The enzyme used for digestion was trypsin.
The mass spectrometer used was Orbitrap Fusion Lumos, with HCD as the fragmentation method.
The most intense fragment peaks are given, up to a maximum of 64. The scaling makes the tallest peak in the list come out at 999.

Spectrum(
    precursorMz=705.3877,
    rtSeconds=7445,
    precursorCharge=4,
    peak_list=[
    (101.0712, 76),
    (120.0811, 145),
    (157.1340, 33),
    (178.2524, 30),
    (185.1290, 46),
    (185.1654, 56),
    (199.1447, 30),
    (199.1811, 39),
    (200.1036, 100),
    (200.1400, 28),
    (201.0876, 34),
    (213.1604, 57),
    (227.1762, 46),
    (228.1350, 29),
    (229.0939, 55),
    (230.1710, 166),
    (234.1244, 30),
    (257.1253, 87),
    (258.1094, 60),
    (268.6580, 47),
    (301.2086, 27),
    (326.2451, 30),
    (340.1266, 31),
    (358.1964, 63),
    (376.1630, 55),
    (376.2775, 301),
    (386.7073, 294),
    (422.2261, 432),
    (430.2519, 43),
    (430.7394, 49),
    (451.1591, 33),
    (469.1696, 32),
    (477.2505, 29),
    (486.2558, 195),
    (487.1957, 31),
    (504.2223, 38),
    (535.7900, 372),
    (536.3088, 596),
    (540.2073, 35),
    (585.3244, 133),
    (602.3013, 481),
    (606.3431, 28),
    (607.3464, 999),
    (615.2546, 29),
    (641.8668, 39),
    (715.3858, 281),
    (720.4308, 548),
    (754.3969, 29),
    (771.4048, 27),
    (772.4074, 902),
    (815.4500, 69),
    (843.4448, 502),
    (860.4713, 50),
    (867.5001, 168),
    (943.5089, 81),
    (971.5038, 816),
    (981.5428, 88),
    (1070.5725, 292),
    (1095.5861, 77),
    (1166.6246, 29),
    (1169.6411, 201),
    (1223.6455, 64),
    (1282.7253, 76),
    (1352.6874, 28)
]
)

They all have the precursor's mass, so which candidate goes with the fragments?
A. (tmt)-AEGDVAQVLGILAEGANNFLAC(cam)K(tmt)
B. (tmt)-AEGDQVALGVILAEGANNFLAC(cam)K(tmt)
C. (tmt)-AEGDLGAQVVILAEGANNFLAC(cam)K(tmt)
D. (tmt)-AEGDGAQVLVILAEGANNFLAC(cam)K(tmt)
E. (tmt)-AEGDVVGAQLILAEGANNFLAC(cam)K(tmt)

Candidate C: (tmt)-AEGDLGAQVVILAEGANNFLAC(cam)K(tmt). Matched ions (b and y): 17 for A, 17 for B, 21 for C, 17 for D and 16 for E.

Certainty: 0.99
Peak annotations: 101.0712 = Imm-Q | 120.0811 = Imm-F | 157.1340 = int(LA-CO) | 185.1290 = int(LA) | 185.1654 = int(VI-CO) | 199.1447 = int(VV) | 199.1811 = int(IL-CO) | 200.1036 = int(AQ) | 200.1400 = int(QV-CO) | 201.0876 = int(AE) | 213.1604 = int(VI) | 227.1762 = int(IL) | 228.1350 = int(QV) | 229.0939 = int(NN) | 230.1710 = cleaved tag | 257.1253 = int(GAQ) | 258.1094 = int(AEG) | 268.6580 = y2++ | 301.2086 = b1 | 326.2451 = int(VIL) | 376.1630 = int(NNF) | 376.2775 = y1 | 430.2519 = b2 | 536.3088 = y2 | 602.3013 = b4 | 607.3464 = y3 | 715.3858 = b5 | 720.4308 = y4 | 754.3969 = b6-H2O | 772.4074 = b6 | 815.4500 = a7 | 843.4448 = b7 | 867.5001 = y5 | 943.5089 = a8 | 971.5038 = b8 | 981.5428 = y6 | 1070.5725 = b9 | 1095.5861 = y7 | 1166.6246 = y8 | 1169.6411 = b10 | 1223.6455 = y9 | 1282.7253 = b11 | 1352.6874 = y10